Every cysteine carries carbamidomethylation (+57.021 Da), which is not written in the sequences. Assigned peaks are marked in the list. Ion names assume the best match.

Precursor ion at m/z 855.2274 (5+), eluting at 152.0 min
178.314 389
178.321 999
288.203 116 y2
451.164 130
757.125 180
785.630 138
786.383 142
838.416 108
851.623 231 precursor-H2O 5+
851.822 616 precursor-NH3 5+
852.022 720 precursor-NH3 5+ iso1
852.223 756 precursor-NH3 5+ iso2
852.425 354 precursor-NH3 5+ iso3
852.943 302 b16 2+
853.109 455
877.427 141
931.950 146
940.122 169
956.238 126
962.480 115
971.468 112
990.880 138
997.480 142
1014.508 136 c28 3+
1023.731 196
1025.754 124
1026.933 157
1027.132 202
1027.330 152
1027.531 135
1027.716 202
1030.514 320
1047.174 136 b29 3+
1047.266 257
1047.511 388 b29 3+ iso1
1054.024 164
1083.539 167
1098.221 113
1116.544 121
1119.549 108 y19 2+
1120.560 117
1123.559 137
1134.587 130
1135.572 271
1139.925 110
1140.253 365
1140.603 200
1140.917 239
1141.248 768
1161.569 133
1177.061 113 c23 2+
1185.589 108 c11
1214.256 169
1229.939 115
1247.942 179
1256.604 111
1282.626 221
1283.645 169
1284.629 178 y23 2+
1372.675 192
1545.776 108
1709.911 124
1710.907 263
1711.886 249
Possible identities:
1) AYPTHGILGEETGLHKGSGEGEDYLWIIDPLDGTTNFLR (0.60)

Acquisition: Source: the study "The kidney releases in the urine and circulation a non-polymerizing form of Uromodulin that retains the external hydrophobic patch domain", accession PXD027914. The study asks whether a non-polymerizing form of uromodulin that keeps the external hydrophobic patch (THP+EHP) exists in urine and serum. Uromodulin was immunoprecipitated from human urine (after removing polymerizing THP) or from serum and digested with trypsin or chymotrypsin to map its C terminus by LC-MS/MS with different fragmentation modes. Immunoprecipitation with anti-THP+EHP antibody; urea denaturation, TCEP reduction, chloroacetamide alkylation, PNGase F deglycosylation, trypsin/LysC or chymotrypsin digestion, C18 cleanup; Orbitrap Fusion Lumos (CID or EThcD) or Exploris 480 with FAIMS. Recorded for this sample: organism: Homo sapiens; method: Orbitrap Fusion Lumos, trypsin digest, EThcD. Protease for the digest: trypsin. How were the ions fragmented? By EThcD.